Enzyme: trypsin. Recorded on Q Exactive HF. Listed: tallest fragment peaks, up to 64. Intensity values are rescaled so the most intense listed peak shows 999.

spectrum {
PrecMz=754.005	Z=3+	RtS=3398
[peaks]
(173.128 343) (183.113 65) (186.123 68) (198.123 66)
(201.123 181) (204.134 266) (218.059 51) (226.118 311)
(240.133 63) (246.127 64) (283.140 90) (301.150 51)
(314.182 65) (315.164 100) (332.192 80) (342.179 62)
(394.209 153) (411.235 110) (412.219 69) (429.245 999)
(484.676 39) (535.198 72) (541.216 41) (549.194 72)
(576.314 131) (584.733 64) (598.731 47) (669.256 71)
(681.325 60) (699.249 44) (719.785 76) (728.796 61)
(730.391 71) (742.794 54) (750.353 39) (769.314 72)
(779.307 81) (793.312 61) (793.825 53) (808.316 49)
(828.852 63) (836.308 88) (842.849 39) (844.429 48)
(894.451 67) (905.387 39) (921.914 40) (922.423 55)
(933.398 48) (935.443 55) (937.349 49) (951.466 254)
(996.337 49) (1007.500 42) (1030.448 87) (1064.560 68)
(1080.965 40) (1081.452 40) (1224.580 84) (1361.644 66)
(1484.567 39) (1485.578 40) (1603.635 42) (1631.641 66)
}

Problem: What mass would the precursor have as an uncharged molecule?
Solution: The value is 2258.993 Da, the product of (m/z − 1.00728) and 3.

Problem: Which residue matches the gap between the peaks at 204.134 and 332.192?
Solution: The gap amounts to 128.058; the matching residue is glutamine (Q) at residue mass 128.059.

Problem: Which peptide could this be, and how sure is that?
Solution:
- VTGC(cam)NTEHHC(cam)IGGGGFFPQGK (99%)

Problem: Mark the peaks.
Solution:
173.128: a2
183.113: b2-H2O
186.123: y2-H2O
198.123: int PQ-CO
201.123: b2
204.134: y2
218.059: int GC(cam)
226.118: int PQ
240.133: b3-H2O
283.140: int PQG
314.182: y3-H2O
315.164: y3-NH3
332.192: y3
411.235: y4-H2O
412.219: y4-NH3
429.245: y4
576.314: y5
598.731: b10++
681.325: y13++
769.314: b15++
842.849: b16++
894.451: y9
921.914: y17++
922.423: y17++ 13C
951.466: y10
1030.448: y19++
1064.560: y11
1080.965: y20++
1224.580: y12
1361.644: y13